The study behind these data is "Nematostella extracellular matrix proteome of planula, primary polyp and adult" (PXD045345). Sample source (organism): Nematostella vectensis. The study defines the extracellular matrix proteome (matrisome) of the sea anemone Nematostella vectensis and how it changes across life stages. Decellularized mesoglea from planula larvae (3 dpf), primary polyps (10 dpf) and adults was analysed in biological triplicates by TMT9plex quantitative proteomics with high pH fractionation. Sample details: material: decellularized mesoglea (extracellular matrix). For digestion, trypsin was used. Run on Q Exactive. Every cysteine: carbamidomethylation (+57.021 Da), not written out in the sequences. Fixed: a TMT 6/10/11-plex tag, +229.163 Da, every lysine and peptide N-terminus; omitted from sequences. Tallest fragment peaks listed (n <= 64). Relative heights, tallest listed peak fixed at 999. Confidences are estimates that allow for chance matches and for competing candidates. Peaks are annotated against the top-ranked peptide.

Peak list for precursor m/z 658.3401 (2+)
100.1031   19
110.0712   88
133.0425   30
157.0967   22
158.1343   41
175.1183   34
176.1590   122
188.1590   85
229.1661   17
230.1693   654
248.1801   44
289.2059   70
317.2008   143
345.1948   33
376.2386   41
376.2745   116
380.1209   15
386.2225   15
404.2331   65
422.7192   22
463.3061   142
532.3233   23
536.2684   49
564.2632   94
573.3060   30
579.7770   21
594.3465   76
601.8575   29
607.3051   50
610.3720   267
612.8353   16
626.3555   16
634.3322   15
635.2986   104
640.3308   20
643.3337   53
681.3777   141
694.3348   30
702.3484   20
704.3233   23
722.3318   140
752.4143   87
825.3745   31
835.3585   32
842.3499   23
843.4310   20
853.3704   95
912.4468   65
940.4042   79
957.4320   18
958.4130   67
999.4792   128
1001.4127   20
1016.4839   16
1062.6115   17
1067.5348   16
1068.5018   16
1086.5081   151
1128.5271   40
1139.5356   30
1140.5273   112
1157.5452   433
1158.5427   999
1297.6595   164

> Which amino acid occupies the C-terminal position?
Lysine (K)

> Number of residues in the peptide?
It has 8 residues.

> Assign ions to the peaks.
376.27 y1; 463.31 y2; 594.35 y3; 681.38 y4; 752.41 y5; 912.45 y6; 999.48 y7; 317.20 b1; 404.23 b2; 564.26 b3; 635.30 b4; 722.33 b5; 853.37 b6; 940.40 b7; 386.22 b2-H2O; 704.32 b5-H2O; 835.36 b6-H2O; 289.21 a1; 376.24 a2; 536.27 a3; 607.31 a4; 694.33 a5; 825.37 a6; 133.04 imm C(cam); 230.17 tag ion

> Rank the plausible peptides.
SSCASMSK [confident, 99%]

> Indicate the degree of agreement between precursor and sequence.
The error is -1.6 ppm relative to the theoretical m/z of 658.3412.

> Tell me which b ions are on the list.
b1, b2, b3, b4, b5, b6 and b7.

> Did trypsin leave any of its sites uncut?
There are none.

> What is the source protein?
Dedicator of cytokinesis protein 7 (NEMVEDRAFT_v1g241086, A7RW14), residues 645 to 652.